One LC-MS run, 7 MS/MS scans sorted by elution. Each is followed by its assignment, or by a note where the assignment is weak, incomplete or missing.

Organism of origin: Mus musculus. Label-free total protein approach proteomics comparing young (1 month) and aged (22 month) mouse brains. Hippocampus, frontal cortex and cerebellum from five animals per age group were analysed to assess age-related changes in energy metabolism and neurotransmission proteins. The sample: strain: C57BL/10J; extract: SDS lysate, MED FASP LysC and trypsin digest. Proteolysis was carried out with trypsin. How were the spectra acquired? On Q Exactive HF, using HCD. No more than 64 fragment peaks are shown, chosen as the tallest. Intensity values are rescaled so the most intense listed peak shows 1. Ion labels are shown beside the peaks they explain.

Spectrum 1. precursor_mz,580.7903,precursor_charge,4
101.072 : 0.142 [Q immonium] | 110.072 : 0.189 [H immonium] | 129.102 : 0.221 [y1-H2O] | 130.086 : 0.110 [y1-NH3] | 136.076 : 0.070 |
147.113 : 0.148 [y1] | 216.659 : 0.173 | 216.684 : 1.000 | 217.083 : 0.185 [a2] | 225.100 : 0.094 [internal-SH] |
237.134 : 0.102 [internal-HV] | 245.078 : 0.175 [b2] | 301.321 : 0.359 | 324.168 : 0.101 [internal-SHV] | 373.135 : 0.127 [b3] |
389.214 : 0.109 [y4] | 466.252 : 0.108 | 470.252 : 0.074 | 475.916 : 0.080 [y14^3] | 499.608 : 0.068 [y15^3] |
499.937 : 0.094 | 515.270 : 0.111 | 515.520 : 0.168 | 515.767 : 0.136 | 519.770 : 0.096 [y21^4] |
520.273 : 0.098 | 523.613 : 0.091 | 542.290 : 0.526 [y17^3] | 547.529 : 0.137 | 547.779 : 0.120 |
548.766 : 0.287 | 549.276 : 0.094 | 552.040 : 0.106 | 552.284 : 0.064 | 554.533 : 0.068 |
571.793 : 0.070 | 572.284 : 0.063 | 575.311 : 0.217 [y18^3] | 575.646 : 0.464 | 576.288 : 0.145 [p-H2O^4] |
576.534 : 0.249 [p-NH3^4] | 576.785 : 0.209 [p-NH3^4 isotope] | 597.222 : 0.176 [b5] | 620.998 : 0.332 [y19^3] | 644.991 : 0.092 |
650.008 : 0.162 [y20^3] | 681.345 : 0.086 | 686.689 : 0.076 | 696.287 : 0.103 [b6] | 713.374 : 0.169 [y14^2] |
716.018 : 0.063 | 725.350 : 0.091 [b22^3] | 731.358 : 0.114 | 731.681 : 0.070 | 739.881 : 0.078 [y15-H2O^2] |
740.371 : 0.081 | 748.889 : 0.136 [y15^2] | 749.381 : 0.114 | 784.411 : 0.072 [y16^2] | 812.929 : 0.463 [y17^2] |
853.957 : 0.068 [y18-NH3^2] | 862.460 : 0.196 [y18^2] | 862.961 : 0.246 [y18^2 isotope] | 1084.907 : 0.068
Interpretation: DEQSHVGAAPALRGSRSPN[+0.9840]GQGK (0.80)

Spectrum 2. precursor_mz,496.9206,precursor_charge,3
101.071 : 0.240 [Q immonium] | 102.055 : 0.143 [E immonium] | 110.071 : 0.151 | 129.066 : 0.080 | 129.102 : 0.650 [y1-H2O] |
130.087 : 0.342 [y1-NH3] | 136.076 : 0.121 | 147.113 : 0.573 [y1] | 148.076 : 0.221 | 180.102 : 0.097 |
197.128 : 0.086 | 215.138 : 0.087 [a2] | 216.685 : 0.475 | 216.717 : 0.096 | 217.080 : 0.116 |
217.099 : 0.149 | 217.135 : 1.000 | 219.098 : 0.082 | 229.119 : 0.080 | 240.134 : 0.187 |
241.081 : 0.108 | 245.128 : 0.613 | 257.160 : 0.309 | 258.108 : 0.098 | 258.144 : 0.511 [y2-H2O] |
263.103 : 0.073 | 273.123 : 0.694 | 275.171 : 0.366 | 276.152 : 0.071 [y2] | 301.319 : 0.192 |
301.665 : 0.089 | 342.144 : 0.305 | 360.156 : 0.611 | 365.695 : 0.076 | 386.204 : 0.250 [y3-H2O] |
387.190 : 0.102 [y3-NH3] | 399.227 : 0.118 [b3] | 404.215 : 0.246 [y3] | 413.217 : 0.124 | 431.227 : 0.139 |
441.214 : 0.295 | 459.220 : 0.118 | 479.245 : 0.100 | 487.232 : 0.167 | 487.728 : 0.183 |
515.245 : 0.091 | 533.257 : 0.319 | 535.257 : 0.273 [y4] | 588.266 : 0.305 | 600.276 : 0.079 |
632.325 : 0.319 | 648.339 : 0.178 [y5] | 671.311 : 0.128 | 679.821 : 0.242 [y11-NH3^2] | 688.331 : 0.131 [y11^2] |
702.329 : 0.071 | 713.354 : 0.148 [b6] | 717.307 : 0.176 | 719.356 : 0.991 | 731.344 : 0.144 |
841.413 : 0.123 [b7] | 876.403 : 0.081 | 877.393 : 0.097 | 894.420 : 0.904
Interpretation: IEREGQQLMQEK (0.99)
Modified residues: none
Formula: C61H105N19O22S
Bonds covered: 8 of 11

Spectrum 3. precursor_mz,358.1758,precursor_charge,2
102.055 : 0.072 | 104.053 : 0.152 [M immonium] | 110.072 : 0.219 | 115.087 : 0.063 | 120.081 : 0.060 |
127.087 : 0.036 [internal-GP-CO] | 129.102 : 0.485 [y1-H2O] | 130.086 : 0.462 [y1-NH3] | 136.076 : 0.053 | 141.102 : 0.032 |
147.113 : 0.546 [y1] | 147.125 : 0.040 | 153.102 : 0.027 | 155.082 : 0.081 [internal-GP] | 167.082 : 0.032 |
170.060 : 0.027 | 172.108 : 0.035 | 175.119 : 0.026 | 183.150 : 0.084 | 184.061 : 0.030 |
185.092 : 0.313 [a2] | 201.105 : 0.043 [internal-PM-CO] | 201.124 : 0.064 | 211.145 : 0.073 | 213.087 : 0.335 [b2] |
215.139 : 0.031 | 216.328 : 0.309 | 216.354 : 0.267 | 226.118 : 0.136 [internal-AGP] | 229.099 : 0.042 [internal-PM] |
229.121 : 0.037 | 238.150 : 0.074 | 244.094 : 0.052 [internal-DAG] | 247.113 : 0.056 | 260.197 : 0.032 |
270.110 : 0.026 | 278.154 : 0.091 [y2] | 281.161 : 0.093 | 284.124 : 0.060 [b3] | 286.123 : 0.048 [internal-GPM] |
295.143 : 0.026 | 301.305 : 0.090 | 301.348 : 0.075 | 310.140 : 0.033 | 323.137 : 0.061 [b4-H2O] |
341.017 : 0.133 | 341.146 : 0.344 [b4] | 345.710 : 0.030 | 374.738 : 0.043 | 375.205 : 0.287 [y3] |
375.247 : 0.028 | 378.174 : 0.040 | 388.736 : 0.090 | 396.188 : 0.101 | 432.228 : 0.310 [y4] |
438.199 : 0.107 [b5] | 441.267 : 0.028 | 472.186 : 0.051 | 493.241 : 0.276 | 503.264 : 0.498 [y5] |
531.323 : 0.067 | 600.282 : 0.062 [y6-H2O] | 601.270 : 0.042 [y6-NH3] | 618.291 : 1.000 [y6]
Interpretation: PDAGPMK (0.99)
Modified residues: none
Formula: C30H50N8O10S
Bonds covered: 6 of 6
Peptide ends: one end was not made by the enzyme

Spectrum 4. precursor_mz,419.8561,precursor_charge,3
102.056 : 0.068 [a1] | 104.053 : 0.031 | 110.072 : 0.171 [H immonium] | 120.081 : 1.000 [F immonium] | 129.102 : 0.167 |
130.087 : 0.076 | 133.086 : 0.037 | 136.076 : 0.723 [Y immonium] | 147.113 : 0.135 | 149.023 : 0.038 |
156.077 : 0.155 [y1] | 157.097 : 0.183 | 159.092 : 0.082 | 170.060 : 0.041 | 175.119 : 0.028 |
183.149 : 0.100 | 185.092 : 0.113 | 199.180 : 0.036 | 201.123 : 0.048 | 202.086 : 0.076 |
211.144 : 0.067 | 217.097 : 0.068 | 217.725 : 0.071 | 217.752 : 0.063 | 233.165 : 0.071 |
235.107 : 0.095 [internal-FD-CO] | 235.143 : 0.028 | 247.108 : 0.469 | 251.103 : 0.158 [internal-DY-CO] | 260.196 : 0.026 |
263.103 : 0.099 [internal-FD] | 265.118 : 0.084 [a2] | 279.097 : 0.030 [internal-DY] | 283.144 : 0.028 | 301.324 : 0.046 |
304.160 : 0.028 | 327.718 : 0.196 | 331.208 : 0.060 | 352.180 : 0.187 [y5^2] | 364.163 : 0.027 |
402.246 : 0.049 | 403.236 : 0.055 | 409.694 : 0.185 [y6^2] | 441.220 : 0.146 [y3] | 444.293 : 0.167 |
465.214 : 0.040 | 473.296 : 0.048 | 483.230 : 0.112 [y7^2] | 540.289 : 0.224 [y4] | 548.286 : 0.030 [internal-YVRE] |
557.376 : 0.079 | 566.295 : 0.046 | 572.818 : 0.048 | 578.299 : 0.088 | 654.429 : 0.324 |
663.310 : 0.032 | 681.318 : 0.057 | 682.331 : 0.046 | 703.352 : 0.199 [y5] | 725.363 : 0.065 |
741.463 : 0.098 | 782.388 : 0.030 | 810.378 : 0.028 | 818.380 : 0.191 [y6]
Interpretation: EYFDYVREH (0.99)
Modified residues: none
Formula: C58H76N14O18
Bonds covered: 6 of 8
Peptide ends: one end was not made by the enzyme

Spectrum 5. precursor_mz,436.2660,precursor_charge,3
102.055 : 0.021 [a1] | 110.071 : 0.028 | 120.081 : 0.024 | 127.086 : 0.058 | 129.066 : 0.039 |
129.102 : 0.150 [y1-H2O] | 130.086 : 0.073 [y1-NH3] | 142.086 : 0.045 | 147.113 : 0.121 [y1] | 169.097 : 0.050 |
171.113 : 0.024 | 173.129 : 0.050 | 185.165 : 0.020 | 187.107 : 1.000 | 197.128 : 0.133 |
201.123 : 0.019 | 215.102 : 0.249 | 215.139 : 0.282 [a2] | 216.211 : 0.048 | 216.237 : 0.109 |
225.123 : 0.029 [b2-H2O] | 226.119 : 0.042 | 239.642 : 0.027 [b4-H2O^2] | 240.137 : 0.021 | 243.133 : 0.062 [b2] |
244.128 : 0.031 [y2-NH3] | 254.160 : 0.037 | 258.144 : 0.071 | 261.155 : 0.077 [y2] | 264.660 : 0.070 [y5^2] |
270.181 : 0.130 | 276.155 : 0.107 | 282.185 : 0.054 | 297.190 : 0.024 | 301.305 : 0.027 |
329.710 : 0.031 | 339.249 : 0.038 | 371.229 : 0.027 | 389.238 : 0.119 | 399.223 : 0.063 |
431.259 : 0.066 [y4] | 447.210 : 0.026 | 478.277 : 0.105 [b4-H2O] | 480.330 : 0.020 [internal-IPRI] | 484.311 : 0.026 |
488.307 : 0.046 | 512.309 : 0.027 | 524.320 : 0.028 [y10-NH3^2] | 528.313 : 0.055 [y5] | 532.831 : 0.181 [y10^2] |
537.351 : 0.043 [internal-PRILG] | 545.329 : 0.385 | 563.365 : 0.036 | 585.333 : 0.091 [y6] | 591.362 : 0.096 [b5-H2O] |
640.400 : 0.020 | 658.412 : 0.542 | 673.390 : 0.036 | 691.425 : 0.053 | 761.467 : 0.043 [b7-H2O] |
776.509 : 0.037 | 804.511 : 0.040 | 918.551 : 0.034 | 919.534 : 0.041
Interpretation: Q[+0.9840]IPRILGPGLNK (0.99)
Modified residues: deamidation on Q1
Formula: C59H103N17O16
Bonds covered: 6 of 11

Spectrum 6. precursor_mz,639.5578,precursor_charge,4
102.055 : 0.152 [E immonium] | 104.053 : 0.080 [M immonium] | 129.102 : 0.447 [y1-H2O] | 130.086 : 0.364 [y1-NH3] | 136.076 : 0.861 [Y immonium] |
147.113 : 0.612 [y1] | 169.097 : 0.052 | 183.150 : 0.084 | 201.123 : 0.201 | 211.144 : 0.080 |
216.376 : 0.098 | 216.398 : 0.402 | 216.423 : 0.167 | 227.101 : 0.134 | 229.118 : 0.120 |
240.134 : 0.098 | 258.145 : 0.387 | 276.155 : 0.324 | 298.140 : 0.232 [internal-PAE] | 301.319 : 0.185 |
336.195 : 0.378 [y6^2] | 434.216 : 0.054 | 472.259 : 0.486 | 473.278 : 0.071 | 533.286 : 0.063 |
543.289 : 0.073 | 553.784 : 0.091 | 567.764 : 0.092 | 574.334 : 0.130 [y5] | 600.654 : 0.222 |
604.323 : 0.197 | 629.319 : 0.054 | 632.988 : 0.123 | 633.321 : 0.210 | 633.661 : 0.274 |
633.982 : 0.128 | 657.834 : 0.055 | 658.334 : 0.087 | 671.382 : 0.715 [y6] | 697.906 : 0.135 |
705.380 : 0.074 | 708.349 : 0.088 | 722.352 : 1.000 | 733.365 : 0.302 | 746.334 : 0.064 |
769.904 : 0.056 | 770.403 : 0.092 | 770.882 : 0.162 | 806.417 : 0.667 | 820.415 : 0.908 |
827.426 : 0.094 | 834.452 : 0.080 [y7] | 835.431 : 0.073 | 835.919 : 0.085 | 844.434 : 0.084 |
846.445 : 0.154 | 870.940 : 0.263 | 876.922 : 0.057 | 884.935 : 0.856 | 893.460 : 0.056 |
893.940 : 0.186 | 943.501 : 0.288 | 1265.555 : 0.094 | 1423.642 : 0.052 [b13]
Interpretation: TGPAESMDSRFLMPEAYPSSPRK with an M+1 precursor (0.60)

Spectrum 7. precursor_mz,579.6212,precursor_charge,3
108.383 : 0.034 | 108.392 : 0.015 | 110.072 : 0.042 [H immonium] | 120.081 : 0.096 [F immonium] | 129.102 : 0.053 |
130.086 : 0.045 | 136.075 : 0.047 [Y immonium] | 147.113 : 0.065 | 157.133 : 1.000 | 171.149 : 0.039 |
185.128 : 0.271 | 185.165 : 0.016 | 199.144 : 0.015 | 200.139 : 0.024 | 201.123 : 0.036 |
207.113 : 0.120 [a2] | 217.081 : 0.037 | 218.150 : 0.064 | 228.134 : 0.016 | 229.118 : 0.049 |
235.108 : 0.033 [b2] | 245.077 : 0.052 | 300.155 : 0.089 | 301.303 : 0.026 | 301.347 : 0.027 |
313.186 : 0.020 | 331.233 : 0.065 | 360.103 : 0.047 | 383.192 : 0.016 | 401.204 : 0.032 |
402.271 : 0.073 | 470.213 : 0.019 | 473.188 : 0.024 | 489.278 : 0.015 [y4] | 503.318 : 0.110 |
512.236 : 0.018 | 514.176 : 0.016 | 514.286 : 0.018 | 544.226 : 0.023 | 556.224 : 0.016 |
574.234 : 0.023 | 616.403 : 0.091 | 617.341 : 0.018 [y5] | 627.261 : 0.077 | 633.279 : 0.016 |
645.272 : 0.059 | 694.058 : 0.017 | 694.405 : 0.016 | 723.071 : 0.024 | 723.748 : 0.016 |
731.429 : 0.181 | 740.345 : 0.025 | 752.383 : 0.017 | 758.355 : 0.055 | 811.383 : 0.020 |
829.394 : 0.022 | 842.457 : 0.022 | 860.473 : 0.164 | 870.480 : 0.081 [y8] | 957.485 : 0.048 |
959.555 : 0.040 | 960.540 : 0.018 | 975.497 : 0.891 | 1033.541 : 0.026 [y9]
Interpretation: SFANFHYPGVQNLSR (0.55)